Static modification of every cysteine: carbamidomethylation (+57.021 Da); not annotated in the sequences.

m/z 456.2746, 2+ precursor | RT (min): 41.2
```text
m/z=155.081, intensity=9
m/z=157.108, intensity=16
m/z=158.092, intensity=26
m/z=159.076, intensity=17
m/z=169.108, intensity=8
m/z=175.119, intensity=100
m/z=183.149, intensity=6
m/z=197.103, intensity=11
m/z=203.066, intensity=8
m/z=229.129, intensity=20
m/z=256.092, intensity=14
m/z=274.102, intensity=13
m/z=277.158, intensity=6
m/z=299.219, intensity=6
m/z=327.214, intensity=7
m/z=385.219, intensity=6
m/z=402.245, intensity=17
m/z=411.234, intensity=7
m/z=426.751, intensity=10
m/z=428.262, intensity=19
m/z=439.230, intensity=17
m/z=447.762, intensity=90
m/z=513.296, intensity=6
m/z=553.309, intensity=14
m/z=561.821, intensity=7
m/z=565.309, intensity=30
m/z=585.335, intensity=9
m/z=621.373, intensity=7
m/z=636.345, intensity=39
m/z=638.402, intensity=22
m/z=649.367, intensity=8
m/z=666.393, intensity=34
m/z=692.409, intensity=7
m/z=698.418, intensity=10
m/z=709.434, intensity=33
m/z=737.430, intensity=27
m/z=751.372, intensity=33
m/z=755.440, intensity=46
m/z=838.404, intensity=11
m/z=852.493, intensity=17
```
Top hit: RGIEPLAR (99%)
Modifications: none | Chemical formula: C39H70N14O11 | Theoretical neutral mass: 910.5348 Da | Mass error: -0.2 ppm | Share of listed intensity explained: 63% | From protein: Acetyl-CoA acetyltransferase (phbA, Q5LXA8) | Protein positions: 266-273 | Measured neutral mass: 910.535 Da
Ion assignments: 157.108 [y1-18], 158.092 [y1-17], 175.119 [y1], 197.103 [b2-17], 229.129 [y2-17], 277.158 [b5(2+)], 299.219 [a3], 327.214 [b3], 439.230 [b4-17], 447.762 [precursor-17(2+)], 553.309 [b5], 585.335 [y5], 638.402 [a6], 649.367 [b6-17], 666.393 [b6], 698.418 [y6], 709.434 [a7], 737.430 [b7], 755.440 [y7]
Looks chimeric with: ASDAYNLR (2+, m/z 455.23): 159.076 [b2], 274.102 [b3], 402.245 [y3], 565.309 [y4], 636.345 [y5], 751.372 [y6], 838.404 [y7]

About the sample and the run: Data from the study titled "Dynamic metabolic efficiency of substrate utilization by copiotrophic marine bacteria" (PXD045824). The study covers Alteromonas macleodii and Ruegeria pomeroyi DSS-3. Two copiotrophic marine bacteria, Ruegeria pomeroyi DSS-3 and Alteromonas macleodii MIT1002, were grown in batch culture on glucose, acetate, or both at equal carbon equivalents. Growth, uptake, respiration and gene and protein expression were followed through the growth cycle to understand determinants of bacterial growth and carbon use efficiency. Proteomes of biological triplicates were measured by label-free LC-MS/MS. Peptides were produced with trypsin as the protease. Note that the instrument was Orbitrap Fusion.